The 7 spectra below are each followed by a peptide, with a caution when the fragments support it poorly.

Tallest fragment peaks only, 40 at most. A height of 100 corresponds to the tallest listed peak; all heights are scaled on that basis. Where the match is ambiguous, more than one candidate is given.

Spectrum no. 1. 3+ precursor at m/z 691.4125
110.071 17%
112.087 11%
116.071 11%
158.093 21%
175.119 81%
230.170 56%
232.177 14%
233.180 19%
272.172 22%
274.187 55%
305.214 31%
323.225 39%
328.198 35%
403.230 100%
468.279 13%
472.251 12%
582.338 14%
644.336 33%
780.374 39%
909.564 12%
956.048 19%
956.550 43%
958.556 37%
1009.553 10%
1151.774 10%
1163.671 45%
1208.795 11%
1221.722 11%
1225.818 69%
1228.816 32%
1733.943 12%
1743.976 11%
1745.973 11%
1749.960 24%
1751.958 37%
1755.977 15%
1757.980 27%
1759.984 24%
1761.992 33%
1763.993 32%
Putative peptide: [TMTpro]-GK[TMTpro]DSK[TMTpro]PSSTPR
Reliability: 0.85
Precursor error: -2.4 ppm
Source protein: Nucleophosmin (NPM1, P06748)
Taxon: Homo sapiens
Termini: one end was not made by the enzyme
Labelled peaks: y1 (175.12), y8 (1163.67), y6 (644.34), cleaved tag (305.21), y2 (272.17), y1-17 (158.09), y8^2 (582.34), b3 (909.56), imm(R-17) (112.09)

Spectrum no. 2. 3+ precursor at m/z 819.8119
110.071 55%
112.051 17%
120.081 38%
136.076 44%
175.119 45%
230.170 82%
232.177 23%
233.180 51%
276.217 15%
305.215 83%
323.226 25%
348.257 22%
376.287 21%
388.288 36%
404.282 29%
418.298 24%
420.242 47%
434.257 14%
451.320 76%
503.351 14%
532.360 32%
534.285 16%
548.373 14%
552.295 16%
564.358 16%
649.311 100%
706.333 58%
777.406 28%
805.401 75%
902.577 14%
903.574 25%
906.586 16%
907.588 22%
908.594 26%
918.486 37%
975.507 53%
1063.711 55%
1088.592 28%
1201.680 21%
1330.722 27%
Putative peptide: [TMTpro]-DNN[Deamidated]GVIGLLEPM[Oxidation]K[TMTpro]K[TMTpro]
Reliability: 0.98
Precursor error: +0.3 ppm
Source protein: Regulator of chromosome condensation (RCC1, P18754)
Taxon: Homo sapiens
Labelled peaks: b3 (649.31), cleaved tag (305.22), y1 (451.32), b5 (805.40), b4 (706.33), y4-64 (1063.71), b7 (975.51), b1 (420.24), b6 (918.49), y4-64^2 (532.36), a5 (777.41), b8 (1088.59), b10 (1330.72), b9 (1201.68), y4^2 (564.36), b2 (534.29)

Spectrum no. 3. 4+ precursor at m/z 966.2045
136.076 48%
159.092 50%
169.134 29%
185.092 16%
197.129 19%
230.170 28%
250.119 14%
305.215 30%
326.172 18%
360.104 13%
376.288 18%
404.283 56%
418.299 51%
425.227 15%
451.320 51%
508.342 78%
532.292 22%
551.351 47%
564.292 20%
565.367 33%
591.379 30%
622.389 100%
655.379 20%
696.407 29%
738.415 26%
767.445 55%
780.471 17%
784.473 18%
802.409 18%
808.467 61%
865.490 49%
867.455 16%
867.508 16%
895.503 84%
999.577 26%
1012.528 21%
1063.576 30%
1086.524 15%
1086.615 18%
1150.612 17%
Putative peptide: [TMTpro]-VFAWGM[Oxidation]GTNYQLGTGQDEDAWSPVEM[Dioxidation]MGK[TMTpro]
Reliability: 0.25
Lower-ranked matches: [TMTpro]-VFAWGM[Oxidation]GTNYQLGTGQDEDAWSPVEMM[Dioxidation]GK[TMTpro], probability 0.15
Labelled peaks, assuming the first: b3 (622.39), y2 (508.34), b4 (808.47), b1 (404.28), y1 (451.32), imm(W) (159.09), b5 (865.49), imm(Y) (136.08), b2 (551.35), cleaved tag (305.22), int. PV-28 (169.13), b6 (1012.53), y7^2 (564.29), int. PV (197.13), y4 (802.41), a1 (376.29), int. PVE (326.17), a4 (780.47), int. SP (185.09), int. DED (360.10)

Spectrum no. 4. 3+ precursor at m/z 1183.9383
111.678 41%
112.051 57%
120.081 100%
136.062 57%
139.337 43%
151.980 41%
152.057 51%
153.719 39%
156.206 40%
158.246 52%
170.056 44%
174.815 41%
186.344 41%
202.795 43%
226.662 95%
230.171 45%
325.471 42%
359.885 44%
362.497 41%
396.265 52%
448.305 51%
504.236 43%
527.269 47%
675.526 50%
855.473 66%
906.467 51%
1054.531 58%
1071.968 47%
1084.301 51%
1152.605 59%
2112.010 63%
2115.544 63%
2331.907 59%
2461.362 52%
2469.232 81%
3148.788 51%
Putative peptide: [TMTpro]-NFPDQFVQITDPTQPETIAVM[Oxidation]SWMK[TMTpro] as its M+2 isotope
Reliability: 0.50
Labelled peaks: imm(F) (120.08), y4 (855.47), b7 (1152.61), b5 (906.47)

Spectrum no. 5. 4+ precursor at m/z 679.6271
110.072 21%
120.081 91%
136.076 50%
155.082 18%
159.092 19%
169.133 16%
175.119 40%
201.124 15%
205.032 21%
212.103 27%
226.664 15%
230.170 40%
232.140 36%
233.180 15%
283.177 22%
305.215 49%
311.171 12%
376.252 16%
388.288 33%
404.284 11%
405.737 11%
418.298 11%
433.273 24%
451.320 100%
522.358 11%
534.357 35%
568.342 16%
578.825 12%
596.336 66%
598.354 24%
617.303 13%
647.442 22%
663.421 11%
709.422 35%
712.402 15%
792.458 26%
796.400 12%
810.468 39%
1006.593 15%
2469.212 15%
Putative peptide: [TMTpro]-AGYITPVPGGVGPMTVAMLM[Oxidation]K[TMTpro] as its M+1 isotope
Reliability: 0.85
Source protein: Bifunctional methylenetetrahydrofolate dehydrogenase/cyclohydrolase, mitochondrial (MTHFD2, P13995)
Taxon: Homo sapiens
Labelled peaks: y1 (451.32), b3 (596.34), imm(Y) (136.08), cleaved tag (305.22), b5 (810.47), y2-64 (534.36), b4 (709.42), int. PGG (212.10), b5-18 (792.46), y2 (598.35), b2 (433.27), y3-64 (647.44), b1 (376.25), a3 (568.34), b7 (1006.59), int. VPGG (311.17)

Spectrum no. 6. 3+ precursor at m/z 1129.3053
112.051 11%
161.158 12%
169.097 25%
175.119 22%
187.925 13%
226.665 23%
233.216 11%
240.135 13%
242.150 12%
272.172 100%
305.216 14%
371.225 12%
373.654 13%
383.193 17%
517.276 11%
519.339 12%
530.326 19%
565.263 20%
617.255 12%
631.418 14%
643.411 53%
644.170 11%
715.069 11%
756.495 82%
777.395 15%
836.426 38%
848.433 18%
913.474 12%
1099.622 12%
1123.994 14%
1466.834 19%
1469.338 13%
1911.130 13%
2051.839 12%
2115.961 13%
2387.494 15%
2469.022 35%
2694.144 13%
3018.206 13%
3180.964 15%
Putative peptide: [TMTpro]-GPALLPPPPQM[Oxidation]LAPAFPPPLLLPPPTGDPR as its M+1 isotope
Reliability: 0.55
Labelled peaks: y2 (272.17), b5 (756.50), b4 (643.41), y8 (836.43), int. PA (169.10), y1 (175.12), int. PPPTGD (565.26), b3 (530.33), y14 (1466.83), cleaved tag (305.22), int. PPPLLL (631.42), int. APA (240.14), int. PPPPQ (517.28)

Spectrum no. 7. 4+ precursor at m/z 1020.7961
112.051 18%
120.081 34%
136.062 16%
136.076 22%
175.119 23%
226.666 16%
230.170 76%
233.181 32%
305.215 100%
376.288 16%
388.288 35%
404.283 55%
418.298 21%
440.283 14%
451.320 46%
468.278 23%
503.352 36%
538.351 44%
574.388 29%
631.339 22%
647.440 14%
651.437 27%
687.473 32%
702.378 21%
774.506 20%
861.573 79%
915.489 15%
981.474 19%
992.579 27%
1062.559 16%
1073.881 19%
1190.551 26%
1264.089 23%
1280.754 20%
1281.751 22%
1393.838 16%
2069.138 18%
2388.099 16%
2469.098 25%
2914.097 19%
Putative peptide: [TMTpro]-YYAVNFPMRDGIDDESYGQIFK[TMTpro]PIISK[TMTpro] as its M+1 isotope
Reliability: 0.70
Lower-ranked matches: [TMTpro]-YYAVNFPMRDGIDDESYGQ[Deamidated]IFK[TMTpro]PIISK[TMTpro], probability 0.20
Source protein: Histone deacetylase 2 (HDAC2, Q92769)
Taxon: Homo sapiens
Labelled peaks, assuming the first: cleaved tag (305.22), y5 (861.57), y1 (451.32), y2 (538.35), imm(F) (120.08), y3 (651.44), b18-18^2 (1190.55), b1 (468.28), imm(Y) (136.08), b2 (631.34), b3 (702.38), b14^2 (981.47), b6 (1062.56), b5 (915.49), a1 (440.28), y6^2 (647.44)

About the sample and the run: Source species: Homo sapiens. Sample details: strain: LNCaP; material: nuclear lysate. The protease used was trypsin. Acquisition: HCD on Orbitrap Exploris 480.